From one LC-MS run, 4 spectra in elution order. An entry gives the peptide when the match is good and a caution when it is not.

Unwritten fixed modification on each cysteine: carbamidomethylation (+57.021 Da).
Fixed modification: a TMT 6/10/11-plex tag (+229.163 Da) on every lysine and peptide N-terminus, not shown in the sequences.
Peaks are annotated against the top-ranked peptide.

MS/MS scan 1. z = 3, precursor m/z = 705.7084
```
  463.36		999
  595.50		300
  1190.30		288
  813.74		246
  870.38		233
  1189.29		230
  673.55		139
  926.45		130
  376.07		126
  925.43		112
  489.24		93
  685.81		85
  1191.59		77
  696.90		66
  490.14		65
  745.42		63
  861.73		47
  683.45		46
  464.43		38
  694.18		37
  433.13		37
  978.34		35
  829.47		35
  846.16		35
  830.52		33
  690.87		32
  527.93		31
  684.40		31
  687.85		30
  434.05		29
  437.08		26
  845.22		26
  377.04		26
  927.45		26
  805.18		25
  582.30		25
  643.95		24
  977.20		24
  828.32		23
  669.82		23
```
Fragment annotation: nothing assigned
Sequence: unknown

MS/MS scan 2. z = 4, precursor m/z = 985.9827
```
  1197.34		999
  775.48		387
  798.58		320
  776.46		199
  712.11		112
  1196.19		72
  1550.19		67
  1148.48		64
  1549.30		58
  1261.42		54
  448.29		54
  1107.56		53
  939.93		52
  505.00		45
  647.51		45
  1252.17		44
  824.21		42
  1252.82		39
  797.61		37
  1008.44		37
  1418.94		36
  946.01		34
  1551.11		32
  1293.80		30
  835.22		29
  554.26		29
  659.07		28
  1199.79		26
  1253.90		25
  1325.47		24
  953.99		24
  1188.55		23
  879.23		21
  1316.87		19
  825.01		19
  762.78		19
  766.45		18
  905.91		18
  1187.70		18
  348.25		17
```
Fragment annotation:
448.29: b6(2+)
1008.44: b7 +I
505.00: b7(2+)
1107.56: b8 +V
554.26: b8(2+)
1293.80: b9 +W
647.51: b9(2+)
775.48: b11(2+) +QQ
1550.19: y27-H2O(2+)
Sequence: EHAQEAIVWQQPPPTSPEPLEDEDRQTDAELR [fair]

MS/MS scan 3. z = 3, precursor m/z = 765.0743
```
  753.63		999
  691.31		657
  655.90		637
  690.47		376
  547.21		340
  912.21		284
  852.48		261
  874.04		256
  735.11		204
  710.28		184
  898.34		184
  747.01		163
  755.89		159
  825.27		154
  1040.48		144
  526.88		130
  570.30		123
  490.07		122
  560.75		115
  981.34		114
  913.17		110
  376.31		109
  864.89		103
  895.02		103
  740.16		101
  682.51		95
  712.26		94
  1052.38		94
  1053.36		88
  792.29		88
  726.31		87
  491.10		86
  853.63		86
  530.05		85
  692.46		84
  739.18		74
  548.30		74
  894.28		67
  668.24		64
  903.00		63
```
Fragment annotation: nothing assigned
Sequence: no peptide assigned

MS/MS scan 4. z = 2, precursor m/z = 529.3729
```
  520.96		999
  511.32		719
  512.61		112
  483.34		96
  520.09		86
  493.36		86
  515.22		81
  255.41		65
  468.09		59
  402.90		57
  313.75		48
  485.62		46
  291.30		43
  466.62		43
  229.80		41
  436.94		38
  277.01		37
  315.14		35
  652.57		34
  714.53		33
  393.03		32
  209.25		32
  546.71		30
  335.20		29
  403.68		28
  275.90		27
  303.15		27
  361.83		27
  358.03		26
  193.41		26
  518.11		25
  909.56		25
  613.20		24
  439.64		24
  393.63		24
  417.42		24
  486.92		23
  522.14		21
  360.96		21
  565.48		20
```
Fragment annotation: nothing assigned
Sequence: no reliable match

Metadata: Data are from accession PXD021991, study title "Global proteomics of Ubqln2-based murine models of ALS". The study's record names Homo sapiens and Mus musculus. The sample: material: hippocampus; tmt channels: Ubqln2 knockout and wild type littermates mixed; method: TMT10-plex SPS-MS3, Orbitrap Fusion; fraction: 5. Peptides were produced with trypsin as the protease. Spectra were acquired by CID fragmentation. Fragment masses are of low resolution, good to about 0.5 m/z.